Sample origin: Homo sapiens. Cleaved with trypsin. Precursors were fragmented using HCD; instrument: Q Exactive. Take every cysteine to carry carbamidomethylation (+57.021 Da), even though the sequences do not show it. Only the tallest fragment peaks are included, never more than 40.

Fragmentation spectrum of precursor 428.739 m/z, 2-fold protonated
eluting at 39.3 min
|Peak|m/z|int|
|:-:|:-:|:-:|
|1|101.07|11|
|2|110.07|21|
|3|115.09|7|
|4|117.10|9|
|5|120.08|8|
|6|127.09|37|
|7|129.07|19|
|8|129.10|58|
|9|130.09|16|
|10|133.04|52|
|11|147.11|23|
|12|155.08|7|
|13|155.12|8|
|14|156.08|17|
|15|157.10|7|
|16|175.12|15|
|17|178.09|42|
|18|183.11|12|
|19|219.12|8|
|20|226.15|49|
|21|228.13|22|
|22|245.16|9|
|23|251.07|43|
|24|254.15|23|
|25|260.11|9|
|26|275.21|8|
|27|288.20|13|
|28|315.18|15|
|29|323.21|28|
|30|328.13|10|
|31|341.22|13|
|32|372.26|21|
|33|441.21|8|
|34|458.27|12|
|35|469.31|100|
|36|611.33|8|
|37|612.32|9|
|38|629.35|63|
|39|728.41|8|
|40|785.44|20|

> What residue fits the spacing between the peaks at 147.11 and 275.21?
With a residue mass of 128.09, lysine (K) matches the gap of 128.10.

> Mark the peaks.
ion	m/z
y1+	147.11
y2+	275.21
y3+	372.26
y4+	469.31
y5+	629.35
y5++	315.18
y6+	728.41
y7+	785.44
b2+	129.07
b3+	228.13
y1-H2O+	129.10
y1-NH3+	130.09
y5-NH3+	612.32
a2+	101.07
int. PPK	323.21
imm(C(cam))	133.04

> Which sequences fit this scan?
AGVCPPKK
Certainty: 0.99
Next best: none close

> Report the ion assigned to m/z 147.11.
m/z 147.11 corresponds to y1+, i.e. the last residue (K), charge 1+.

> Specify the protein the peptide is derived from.
Antileukoproteinase (SLPI, P03973), residues 32 to 39.